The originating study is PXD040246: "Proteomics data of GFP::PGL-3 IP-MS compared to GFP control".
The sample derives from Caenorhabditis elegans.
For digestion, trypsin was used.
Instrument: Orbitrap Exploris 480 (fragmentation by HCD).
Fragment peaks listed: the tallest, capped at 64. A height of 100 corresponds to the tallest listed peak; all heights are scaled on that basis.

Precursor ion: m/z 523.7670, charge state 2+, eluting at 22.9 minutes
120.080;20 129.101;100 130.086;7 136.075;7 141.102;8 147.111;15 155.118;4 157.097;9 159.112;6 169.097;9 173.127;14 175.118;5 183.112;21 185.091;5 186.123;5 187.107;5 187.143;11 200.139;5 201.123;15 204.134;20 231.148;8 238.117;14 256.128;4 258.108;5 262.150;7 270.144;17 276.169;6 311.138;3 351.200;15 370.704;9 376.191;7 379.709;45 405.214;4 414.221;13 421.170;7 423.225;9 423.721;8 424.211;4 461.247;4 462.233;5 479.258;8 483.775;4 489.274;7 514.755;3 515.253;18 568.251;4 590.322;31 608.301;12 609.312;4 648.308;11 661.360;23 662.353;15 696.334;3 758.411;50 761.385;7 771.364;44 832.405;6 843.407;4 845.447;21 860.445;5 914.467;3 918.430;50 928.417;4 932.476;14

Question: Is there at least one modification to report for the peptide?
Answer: No, there is none to report.

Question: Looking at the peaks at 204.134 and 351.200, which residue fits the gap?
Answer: The gap is 147.066, which matches phenylalanine (F), residue mass 147.068.

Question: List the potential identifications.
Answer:
1. KFYEQFGK [99%]

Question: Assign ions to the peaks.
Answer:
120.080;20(immonium F) 129.101;100(y1-H2O+) 130.086;7(y1-NH3+) 136.075;7(immonium Y) 141.102;8(none) 147.111;15(y1+) 155.118;4(none) 157.097;9(none) 159.112;6(none) 169.097;9(none) 173.127;14(none) 175.118;5(none) 183.112;21(none) 185.091;5(none) 186.123;5(y2-H2O+) 187.107;5(y2-NH3+) 187.143;11(none) 200.139;5(none) 201.123;15(none) 204.134;20(y2+) 231.148;8(none) 238.117;14(none) 256.128;4(none) 258.108;5(none) 262.150;7(none) 270.144;17(none) 276.169;6(b2+) 311.138;3(none) 351.200;15(y3+) 370.704;9(none) 376.191;7(none) 379.709;45(none) 405.214;4(none) 414.221;13(none) 421.170;7(internal YEQ) 423.225;9(none) 423.721;8(none) 424.211;4(none) 461.247;4(y4-H2O+) 462.233;5(y4-NH3+) 479.258;8(y4+) 483.775;4(none) 489.274;7(none) 514.755;3(none) 515.253;18(parent-NH3++) 568.251;4(none) 590.322;31(none) 608.301;12(y5+) 609.312;4(none) 648.308;11(none) 661.360;23(none) 662.353;15(none) 696.334;3(b5+) 758.411;50(none) 761.385;7(none) 771.364;44(y6+) 832.405;6(none) 843.407;4(b6+) 845.447;21(none) 860.445;5(none) 914.467;3(none) 918.430;50(y7+) 928.417;4(none) 932.476;14(none)

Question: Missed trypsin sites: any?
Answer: Total missed: 1 (after K1).